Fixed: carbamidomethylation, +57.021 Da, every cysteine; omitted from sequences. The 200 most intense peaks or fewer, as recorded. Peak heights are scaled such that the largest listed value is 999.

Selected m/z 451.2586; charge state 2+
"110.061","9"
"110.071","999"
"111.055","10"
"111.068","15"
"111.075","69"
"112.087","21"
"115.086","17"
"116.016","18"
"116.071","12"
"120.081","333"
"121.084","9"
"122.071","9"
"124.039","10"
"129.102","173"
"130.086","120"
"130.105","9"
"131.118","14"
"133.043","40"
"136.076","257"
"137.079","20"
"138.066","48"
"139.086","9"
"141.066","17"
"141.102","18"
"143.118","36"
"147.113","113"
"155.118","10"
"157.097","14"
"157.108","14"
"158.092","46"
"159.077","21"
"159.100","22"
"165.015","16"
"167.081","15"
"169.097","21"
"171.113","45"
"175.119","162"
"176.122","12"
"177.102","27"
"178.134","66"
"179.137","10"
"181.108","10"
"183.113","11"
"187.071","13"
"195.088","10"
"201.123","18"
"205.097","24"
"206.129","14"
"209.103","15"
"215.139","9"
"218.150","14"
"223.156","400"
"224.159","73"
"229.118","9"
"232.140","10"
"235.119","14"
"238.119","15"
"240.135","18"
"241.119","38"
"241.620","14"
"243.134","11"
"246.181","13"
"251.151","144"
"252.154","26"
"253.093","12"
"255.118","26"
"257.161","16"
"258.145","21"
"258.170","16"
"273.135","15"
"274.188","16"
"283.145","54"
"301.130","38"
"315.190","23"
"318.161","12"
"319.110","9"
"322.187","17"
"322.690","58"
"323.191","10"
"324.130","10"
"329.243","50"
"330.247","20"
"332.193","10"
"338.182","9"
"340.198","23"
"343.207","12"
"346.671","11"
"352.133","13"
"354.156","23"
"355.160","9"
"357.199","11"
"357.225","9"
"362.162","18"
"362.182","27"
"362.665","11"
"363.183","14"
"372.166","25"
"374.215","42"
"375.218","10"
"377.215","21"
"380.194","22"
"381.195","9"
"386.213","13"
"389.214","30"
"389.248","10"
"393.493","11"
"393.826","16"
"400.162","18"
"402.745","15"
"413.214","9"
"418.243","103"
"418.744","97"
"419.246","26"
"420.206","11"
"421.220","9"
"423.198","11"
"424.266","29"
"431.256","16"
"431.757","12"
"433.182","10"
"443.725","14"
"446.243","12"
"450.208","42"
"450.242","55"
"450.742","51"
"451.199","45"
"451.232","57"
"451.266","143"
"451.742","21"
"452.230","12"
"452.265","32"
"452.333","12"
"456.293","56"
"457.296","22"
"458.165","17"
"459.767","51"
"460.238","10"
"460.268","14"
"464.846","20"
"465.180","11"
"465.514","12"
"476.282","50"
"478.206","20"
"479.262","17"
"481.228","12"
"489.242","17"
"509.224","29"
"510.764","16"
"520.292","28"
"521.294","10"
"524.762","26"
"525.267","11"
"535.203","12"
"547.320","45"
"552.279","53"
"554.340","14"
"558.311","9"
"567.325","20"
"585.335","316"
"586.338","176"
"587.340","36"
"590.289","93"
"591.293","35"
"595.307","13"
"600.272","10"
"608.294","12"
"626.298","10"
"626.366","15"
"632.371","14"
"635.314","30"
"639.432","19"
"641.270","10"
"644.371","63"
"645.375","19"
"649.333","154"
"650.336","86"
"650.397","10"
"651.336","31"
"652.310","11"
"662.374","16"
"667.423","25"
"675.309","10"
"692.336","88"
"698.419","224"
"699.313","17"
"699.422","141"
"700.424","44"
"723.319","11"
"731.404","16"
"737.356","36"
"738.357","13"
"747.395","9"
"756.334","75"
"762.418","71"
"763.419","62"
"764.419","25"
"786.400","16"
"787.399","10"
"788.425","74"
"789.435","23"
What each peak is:
175.119  y1
377.215  y3
476.282  y4
547.320  y5
644.371  y6
322.690  y6++
731.404  y7
788.425  y8
171.113  b2
258.145  b3
157.108  y1-H2O
158.092  y1-NH3
626.366  y6-H2O
357.199  y7-H2O++
240.135  b3-H2O
143.118  a2
112.087  imm. R-NH3
176.122  y1 isotope
323.191  y6++ isotope
645.375  y6 isotope
789.435  y8 isotope
Interpretation: IGSPAVTTR - strong
Modifications: none; Explained intensity: 9%; Bond coverage: 7 of 8; Taxon: Dehalobacter restrictus; Precursor neutral mass: 900.503 Da
Likely also present: HIEVM(ox)VR [z=2] - b2 251.151, y2 274.188, b3 380.194, y3 421.220, b4 479.262, y4 520.292, b5 626.298, y5 649.333, y6 762.418

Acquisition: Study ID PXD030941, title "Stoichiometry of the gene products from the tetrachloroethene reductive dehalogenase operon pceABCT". The sample was prepared from Dehalobacter restrictus. Cell-free extracts and soluble and membrane fractions from cultures grown on H2 with tetrachloroethene were analysed by discovery shotgun proteomics. These runs guided peptide selection for a targeted, heavy-peptide quantification. The peptides result from digestion with trypsin. Setup: Orbitrap Exploris 480, HCD.